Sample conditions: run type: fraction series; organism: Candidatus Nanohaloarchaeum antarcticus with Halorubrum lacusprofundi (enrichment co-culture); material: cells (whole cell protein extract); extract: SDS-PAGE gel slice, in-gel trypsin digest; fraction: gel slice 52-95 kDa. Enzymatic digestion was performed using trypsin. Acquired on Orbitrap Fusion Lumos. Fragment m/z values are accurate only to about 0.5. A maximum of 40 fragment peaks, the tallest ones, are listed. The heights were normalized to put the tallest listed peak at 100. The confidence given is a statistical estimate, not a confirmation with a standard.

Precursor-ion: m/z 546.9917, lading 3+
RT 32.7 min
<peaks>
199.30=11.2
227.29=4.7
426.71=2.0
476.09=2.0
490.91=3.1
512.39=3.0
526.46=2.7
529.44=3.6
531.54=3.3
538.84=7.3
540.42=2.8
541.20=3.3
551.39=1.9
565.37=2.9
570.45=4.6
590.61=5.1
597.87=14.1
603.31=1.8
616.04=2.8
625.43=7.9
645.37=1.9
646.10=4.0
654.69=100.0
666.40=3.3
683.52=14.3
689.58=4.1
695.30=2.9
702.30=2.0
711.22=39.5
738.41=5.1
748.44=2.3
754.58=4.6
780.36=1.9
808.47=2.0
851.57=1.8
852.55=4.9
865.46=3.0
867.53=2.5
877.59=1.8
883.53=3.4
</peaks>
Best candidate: GVLMVGPPGTGKTLLAK (speculative)
Observed mass: 1637.953 Da
Fragment annotation:
570.45  y(12)²⁺
808.47  b(9)
597.87  b(13)²⁺
654.69  b(14)²⁺
711.22  b(15)²⁺